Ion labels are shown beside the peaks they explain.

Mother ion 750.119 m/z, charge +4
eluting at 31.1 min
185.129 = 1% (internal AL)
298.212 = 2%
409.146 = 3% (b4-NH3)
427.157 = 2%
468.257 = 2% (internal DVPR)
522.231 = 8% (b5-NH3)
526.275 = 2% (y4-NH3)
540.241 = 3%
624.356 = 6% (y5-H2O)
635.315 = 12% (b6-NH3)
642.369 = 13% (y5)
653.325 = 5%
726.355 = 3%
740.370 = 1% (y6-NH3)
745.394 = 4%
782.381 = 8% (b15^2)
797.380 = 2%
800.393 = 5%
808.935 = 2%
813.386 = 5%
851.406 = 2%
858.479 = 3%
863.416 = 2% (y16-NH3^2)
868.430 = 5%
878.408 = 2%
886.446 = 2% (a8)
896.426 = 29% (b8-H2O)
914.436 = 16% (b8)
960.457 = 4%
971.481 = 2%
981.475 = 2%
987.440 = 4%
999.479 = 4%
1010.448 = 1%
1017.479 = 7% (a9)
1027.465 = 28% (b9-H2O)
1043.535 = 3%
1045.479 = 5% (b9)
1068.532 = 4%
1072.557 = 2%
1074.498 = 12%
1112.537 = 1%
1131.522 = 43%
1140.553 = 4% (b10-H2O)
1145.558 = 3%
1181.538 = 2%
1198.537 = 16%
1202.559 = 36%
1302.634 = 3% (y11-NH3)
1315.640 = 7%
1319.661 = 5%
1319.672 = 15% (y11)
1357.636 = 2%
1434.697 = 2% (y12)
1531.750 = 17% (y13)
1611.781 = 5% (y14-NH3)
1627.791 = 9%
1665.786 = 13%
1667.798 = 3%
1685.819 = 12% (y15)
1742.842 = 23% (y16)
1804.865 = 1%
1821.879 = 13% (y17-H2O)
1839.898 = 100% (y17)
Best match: GTNH(+15.99)LLFN(+0.98)MLPGGPPDYNTALDVPRDR
Confidence in the match: 90%
Next best: none
Calculated mass: 2996.4451 Da
Intensity explained: 60%
Cleavages seen: 9 of 26
Taxon: Homo sapiens

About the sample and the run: Source organism: Homo sapiens. The sample: strain: FreeStyle 293-F; material: purified recombinant protein complex (EXT1-EXT2); genotype: co-expression of N-terminally truncated EXT1 and EXT2 (His-tagged, secreted); extract: in-gel trypsin digest. The digest was prepared with trypsin. Data were collected on Q Exactive.